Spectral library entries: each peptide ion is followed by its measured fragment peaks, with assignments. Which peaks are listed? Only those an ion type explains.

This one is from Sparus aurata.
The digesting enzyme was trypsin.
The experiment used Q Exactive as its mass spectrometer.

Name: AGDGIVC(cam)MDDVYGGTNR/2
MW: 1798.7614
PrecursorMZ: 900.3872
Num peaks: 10
301.11 291 b(4)
386.20 790 a(5)
414.20 340 b(5)
504.25 277 y(5)
667.31 308 y(6)
881.41 235 y(8)
996.43 394 y(9)
1127.47 463 y(10)
1287.50 999 y(11)
1386.58 724 y(12)
ID confidence: 0.99